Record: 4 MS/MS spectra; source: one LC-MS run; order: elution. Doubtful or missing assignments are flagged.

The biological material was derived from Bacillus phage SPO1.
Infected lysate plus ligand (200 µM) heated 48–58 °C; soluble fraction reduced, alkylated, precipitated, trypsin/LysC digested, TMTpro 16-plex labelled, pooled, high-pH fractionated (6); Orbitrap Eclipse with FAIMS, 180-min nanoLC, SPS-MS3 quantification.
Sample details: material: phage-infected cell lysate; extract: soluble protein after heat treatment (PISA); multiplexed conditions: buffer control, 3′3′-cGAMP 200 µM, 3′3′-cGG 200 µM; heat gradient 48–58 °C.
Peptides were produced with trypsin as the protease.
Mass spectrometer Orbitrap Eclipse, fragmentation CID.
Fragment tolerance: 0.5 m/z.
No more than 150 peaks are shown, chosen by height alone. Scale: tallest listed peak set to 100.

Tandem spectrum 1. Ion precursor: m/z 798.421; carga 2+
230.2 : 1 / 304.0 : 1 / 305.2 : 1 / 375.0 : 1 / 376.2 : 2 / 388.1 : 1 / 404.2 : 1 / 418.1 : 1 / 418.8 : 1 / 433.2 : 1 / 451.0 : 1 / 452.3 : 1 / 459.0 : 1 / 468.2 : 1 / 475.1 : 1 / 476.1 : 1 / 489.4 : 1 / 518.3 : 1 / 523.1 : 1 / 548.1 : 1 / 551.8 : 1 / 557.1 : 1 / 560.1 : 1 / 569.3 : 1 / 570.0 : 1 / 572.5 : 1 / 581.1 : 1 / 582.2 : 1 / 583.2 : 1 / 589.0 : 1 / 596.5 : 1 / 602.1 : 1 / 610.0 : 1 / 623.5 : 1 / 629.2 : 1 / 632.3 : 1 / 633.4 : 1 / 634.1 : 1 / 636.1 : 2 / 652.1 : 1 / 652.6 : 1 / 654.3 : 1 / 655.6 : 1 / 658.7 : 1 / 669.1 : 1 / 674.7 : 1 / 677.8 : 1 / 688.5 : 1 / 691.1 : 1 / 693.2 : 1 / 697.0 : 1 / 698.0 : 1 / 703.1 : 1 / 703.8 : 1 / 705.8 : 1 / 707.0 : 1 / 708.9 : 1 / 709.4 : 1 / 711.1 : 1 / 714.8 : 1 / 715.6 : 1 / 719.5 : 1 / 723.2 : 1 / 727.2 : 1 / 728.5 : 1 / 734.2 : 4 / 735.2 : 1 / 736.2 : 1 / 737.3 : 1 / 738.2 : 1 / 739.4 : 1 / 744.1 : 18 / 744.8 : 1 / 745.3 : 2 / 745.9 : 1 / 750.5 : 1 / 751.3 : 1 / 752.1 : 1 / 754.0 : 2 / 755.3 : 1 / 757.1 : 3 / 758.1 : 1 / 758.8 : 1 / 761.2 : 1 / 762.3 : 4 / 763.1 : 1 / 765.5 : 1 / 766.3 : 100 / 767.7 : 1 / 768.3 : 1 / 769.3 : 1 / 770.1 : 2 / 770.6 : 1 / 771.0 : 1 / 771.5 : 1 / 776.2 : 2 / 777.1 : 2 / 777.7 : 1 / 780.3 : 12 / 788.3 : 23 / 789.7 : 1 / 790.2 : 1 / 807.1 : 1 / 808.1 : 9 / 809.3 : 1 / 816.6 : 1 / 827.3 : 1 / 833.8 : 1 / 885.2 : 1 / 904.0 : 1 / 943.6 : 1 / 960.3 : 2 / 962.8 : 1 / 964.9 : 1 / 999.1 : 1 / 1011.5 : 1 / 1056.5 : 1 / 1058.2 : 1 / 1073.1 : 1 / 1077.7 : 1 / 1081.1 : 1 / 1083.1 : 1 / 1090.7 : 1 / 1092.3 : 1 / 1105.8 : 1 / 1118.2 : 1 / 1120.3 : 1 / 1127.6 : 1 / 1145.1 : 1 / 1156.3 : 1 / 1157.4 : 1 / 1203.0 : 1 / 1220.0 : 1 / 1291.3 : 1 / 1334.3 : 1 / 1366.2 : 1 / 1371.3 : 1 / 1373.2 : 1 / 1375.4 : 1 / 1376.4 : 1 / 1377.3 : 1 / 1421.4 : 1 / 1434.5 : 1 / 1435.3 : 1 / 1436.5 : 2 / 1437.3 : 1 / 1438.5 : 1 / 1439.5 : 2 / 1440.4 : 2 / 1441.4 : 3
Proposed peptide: (+304.21)-AM(+15.99)IGDPSQTISR
Probability: 0.40
Ion assignments: 788.3 y7, 960.3 y9, 376.2 b1, 808.1 b5, 770.1 y7-H2O, 780.3 a5, 809.3 b5 iso1

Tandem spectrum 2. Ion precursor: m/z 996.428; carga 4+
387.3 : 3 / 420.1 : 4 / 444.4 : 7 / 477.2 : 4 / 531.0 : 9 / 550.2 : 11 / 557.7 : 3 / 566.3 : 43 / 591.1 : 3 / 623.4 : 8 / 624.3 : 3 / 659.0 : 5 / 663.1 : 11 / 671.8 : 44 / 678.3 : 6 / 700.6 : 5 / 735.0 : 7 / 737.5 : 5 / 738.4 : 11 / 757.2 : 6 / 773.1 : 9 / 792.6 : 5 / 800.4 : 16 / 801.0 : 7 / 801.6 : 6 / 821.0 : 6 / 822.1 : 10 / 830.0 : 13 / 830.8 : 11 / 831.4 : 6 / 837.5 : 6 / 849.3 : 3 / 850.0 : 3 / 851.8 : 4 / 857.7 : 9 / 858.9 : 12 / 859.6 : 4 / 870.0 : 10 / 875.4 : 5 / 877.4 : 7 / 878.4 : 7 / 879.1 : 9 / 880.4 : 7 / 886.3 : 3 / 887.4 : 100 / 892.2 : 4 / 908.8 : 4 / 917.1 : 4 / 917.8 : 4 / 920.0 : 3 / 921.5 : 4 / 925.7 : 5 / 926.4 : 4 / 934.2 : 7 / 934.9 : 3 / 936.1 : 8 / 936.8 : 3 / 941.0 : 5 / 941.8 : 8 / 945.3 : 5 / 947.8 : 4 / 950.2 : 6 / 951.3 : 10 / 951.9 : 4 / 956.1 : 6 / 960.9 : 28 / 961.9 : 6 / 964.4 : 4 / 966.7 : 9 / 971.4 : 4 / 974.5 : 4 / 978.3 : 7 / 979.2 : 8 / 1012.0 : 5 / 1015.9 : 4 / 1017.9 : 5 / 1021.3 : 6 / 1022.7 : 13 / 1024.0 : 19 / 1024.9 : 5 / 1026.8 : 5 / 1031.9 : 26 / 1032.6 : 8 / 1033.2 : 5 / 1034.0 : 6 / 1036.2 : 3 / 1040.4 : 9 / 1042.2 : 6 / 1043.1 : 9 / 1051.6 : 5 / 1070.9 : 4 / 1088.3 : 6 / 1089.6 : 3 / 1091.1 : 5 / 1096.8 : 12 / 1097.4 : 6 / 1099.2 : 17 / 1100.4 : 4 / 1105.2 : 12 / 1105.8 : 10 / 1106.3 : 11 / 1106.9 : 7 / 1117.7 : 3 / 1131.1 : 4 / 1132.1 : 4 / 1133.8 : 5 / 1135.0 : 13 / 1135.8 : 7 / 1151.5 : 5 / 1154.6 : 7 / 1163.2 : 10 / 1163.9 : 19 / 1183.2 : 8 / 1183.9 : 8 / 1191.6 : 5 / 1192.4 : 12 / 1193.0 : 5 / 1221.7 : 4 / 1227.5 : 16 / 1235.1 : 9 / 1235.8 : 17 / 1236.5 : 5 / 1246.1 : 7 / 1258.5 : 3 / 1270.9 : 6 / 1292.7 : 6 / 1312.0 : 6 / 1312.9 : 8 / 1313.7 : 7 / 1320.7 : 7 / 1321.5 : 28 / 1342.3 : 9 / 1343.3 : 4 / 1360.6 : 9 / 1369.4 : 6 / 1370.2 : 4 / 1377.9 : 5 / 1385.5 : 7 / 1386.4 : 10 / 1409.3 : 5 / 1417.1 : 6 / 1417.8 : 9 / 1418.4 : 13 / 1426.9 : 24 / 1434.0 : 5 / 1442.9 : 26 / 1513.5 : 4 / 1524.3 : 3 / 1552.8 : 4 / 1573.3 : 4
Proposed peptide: (+304.21)-N(+0.98)GGGSGSGGYNEGNSGGGQYFGGGQNDNPFGGNQNNQR
Probability: 0.90
Monoisotopic mass: 3981.6844 Da; Share of listed intensity explained: 39%; Order not fixed by the main ion series: G6-S7, G9-Y10, N11-E12, G13-N14, G18-Y20, G23-N26, D27-N28, P29-F30, N33-Q34, N35-R38
Ion assignments: 531.0 y4, 773.1 y6, 887.4 y8, 566.3 y10^2, 1360.6 y12, 858.9 y16^2, 960.9 y18^2, 1135.0 y21^2, 1163.9 y22^2, 1192.4 y23^2, 1235.8 y24^2, 1321.5 y26^2, 1442.9 y28^2, 420.1 b1, 477.2 b2, 591.1 b4, 678.3 b5, 822.1 b7, 879.1 b8, 1099.2 b10, 671.8 b12^2, 1513.5 b14, 1031.9 b20^2, 1105.2 b21^2, 1426.9 b28^2, 830.0 y7 or y15^2, 1100.4 b10 iso1

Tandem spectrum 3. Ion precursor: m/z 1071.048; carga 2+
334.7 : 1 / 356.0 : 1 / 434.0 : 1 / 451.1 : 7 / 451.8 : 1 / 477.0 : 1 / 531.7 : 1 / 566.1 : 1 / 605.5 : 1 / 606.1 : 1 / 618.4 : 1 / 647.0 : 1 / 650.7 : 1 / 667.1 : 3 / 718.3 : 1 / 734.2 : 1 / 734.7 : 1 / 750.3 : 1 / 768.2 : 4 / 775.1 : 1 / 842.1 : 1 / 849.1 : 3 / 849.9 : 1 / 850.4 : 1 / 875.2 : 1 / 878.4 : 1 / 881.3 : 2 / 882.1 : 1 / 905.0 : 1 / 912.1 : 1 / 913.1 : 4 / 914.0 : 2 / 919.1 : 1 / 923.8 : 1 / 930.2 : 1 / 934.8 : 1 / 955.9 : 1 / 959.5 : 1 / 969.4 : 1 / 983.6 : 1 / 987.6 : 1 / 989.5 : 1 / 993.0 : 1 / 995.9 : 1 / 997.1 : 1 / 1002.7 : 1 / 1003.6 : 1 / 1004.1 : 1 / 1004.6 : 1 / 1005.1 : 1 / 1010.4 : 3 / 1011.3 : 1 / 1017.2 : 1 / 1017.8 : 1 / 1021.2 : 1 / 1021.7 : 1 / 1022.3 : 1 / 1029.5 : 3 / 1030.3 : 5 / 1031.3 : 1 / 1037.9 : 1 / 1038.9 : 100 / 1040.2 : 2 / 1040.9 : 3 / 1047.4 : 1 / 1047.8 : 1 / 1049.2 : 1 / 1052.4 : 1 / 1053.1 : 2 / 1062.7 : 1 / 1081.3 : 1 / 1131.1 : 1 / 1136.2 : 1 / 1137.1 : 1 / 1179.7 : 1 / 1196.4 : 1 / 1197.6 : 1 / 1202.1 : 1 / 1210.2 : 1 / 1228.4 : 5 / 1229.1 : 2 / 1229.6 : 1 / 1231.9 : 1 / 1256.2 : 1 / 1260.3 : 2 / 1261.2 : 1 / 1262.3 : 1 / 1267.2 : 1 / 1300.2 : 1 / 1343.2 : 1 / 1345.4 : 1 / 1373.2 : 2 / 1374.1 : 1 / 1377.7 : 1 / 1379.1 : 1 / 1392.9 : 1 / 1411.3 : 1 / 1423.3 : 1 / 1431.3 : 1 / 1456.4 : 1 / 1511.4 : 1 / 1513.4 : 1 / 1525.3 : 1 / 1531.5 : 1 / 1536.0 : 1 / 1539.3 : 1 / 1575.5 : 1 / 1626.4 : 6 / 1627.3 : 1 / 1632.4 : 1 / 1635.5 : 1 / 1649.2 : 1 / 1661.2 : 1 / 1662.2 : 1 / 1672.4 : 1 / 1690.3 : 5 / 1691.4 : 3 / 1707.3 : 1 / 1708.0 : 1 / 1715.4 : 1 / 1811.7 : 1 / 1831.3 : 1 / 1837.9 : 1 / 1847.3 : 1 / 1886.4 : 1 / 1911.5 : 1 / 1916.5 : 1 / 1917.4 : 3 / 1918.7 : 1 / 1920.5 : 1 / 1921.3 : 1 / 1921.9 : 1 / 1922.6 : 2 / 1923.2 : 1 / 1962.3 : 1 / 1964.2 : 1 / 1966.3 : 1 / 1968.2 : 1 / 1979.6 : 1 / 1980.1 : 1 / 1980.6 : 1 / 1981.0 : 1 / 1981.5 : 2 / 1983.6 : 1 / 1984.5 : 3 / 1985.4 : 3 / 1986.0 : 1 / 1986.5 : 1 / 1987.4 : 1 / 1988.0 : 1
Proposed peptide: (+304.21)-GM(+15.99)TTSDFAEITTDK(+304.21)
Probability: 0.90
Monoisotopic mass: 2140.0855 Da; Share of listed intensity explained: 14%; Order not fixed by the main ion series: G1-D6, F7-A8, T12-D13
Ion assignments: 451.1 y1, 667.1 y3, 768.2 y4, 881.3 y5, 1010.4 y6, 1228.4 y8, 913.1 b6, 1260.3 b9, 1373.2 b10, 914.0 b6 iso1, 1011.3 y6 iso1, 1261.2 b9 iso1, 1374.1 b10 iso1

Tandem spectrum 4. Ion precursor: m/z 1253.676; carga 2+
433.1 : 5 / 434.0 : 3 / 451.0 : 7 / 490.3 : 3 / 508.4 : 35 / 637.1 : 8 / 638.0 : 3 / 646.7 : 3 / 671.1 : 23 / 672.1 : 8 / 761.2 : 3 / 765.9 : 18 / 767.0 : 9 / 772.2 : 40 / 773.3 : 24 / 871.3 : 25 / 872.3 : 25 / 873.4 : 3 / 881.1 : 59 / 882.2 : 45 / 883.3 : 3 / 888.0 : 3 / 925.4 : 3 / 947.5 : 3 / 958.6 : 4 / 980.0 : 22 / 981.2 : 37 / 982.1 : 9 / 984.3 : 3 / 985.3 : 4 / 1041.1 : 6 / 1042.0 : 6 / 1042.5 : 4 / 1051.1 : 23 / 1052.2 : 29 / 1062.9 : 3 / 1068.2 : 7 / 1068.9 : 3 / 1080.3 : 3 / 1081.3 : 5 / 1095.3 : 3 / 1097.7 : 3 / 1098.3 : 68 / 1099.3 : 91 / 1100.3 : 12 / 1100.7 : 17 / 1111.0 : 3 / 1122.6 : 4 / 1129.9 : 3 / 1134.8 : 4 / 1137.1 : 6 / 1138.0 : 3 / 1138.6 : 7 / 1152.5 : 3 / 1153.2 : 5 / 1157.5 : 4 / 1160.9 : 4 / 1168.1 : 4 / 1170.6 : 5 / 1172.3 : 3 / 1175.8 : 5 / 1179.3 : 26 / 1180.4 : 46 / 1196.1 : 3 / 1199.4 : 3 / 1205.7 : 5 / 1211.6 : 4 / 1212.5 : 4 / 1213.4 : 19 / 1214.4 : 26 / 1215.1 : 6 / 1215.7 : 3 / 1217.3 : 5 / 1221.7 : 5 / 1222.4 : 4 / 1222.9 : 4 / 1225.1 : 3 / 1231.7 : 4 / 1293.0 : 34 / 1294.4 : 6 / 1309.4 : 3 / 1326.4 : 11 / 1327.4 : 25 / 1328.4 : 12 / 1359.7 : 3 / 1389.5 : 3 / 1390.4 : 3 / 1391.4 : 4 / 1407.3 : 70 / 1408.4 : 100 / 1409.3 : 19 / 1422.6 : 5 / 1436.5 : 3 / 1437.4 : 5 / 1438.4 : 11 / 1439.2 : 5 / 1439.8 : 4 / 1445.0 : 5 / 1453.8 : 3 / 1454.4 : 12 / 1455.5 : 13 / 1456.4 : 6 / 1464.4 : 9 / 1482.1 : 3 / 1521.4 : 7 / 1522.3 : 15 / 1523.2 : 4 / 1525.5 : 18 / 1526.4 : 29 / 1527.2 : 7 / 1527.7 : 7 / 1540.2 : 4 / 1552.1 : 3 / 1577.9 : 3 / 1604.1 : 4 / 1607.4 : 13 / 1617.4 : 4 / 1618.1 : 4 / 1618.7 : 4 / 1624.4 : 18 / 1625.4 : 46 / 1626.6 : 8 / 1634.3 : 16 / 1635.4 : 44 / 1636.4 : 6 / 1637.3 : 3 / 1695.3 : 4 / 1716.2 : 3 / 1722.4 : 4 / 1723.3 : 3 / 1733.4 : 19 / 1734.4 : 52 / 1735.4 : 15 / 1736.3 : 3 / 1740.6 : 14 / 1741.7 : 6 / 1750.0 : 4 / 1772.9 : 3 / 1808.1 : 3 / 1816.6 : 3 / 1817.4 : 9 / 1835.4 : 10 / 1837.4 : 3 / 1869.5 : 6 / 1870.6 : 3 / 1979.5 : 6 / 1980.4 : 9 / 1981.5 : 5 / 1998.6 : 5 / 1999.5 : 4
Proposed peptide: (+304.21)-QGFEDVAQLDGGIVTYGK(+304.21) as its M+1 isotope
Probability: 0.99
Monoisotopic mass: 2504.3408 Da; Share of listed intensity explained: 32%; Order not fixed by the main ion series: Q1-F3, Y16-G17
Ion assignments: 451.0 y1, 671.1 y3, 772.2 y4, 871.3 y5, 984.3 y6, 1098.3 y8, 1213.4 y9, 1326.4 y10, 1454.4 y11, 1525.5 y12, 1624.4 y13, 637.1 b3, 765.9 b4, 881.1 b5, 980.0 b6, 1051.1 b7, 1179.3 b8, 1407.3 b10, 1464.4 b11, 1521.4 b12, 1634.3 b13, 1309.4 y10-NH3, 1389.5 b10-H2O, 1816.6 b15-H2O, 638.0 b3 iso1, 672.1 y3 iso1, 767.0 b4 iso1, 773.3 y4 iso1, 1455.5 y11 iso1